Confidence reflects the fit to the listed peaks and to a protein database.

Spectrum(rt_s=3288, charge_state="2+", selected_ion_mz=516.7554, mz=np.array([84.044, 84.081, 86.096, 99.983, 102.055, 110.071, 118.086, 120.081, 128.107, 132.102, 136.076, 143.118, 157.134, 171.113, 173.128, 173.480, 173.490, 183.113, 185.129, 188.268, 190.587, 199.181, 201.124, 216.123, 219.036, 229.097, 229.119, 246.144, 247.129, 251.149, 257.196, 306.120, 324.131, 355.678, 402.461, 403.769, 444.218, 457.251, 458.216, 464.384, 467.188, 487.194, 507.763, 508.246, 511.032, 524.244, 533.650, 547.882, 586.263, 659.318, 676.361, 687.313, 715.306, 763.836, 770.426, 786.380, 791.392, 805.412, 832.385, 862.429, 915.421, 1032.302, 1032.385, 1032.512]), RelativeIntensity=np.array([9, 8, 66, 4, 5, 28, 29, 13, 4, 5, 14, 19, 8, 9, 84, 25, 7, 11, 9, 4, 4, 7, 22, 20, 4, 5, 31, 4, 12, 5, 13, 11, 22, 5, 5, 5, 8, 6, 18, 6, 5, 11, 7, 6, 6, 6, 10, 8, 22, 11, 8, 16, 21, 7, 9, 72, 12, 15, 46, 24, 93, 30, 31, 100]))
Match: SIADHYVEV
Match confidence: almost certain
Monoisotopic mass: 1031.4924 Da; Precursor error: +3.7 ppm; Cleavages seen: 5 of 8; Species: Homo sapiens
Matched peaks:
* 915.421 = b8
* 173.128 = a2
* 786.380 = b7
* 86.096 = immonium L/I
* 832.385 = y7
* 229.119 = y2-H2O
* 118.086 = y1
* 110.071 = immonium H
* 324.131 = int(ADH)
* 201.124 = b2
* 458.216 = b8 2+
* 687.313 = b6
* 136.076 = immonium Y
* 247.129 = y2
* 487.194 = int(ADHY)
* 659.318 = a6
* 183.113 = b2-H2O
* 84.044 = immonium E-H2O
* 185.129 = int(IA)
* 157.134 = int(IA-CO)
* 508.246 = precursor-NH3 2+
* 524.244 = b5
* 102.055 = immonium E

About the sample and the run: Sample: Homo sapiens. The peptides were not produced by a protease digestion step. Note that the instrument was Orbitrap Fusion.